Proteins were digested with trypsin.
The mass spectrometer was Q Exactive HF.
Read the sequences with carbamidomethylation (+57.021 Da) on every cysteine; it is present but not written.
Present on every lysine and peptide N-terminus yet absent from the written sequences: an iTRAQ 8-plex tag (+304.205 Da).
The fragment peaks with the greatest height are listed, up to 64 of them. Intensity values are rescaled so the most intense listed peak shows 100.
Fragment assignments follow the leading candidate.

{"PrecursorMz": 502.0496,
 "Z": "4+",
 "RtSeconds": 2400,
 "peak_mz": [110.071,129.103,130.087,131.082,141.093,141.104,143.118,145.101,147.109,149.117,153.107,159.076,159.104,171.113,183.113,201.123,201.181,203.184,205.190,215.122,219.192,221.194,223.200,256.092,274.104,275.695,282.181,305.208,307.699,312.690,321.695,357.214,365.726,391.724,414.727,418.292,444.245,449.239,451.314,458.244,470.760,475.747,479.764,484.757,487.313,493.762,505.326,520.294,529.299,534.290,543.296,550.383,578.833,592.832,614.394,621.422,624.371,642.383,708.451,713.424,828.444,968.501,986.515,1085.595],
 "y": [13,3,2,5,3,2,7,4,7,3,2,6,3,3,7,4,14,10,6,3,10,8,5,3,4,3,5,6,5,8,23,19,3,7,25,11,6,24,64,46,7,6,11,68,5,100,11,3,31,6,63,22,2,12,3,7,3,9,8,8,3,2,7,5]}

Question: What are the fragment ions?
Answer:
451.31	y1
550.38	y2
275.70	y2++
621.42	y3
708.45	y4
418.29	b1
505.33	b2
642.38	b3
321.70	b3++
713.42	b4
357.21	b4++
828.44	b5
414.73	b5++
458.24	b6++
986.52	b7
493.76	b7++
1085.60	b8
543.30	b8++
592.83	b9++
487.31	b2-H2O
624.37	b3-H2O
312.69	b3-H2O++
449.24	b6-H2O++
968.50	b7-H2O
484.76	b7-H2O++
534.29	b8-H2O++
614.39	a3
131.08	SA-CO internal
143.12	AV-CO internal
159.08	SA internal
171.11	AV internal
183.11	LS-H2O internal
201.12	LS internal
256.09	AN(deam)S-H2O internal
274.10	AN(deam)S internal
110.07	imm H
305.21	intact tag

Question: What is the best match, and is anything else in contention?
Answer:
1) LSHAN(deam)SAVVLSAVK [high, 99%]

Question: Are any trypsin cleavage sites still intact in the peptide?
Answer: There are none.

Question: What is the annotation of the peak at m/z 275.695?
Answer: Identity of m/z 275.695: y2++ - the last 2 residues (VK), charge 2+.

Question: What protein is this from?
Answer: AP complex subunit beta (A0A8C2RGM4), residues 225 to 238 (other genes whose proteins hold it: 10).